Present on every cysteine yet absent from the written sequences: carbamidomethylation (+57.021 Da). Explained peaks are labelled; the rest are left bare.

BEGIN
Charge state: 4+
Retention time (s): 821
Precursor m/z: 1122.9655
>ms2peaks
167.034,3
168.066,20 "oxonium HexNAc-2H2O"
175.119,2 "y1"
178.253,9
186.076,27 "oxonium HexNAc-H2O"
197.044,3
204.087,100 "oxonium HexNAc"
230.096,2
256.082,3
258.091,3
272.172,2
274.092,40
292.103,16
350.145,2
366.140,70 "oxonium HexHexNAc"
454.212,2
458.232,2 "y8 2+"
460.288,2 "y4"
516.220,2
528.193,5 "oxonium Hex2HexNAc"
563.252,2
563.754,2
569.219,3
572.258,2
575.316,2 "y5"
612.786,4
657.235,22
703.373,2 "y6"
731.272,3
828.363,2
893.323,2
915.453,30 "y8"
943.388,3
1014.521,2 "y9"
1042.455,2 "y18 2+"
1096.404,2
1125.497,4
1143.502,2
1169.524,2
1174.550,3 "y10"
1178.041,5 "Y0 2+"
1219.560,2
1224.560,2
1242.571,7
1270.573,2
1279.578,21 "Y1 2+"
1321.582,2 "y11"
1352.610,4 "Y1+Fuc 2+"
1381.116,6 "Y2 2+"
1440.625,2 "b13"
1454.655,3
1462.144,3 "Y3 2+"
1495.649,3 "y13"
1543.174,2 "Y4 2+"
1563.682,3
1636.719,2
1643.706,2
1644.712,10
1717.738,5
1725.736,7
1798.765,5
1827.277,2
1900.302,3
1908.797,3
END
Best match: GLTFQQNASSM[Oxidation]CVPDQDTAIR carrying about 2134 Da of N-glycan of unsettled composition
Probability: 90%
Close rivals: none

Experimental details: This sample is of Homo sapiens origin. Proteins were proteolysed with trypsin. Instrument = Orbitrap Fusion Lumos; fragmentation = HCD.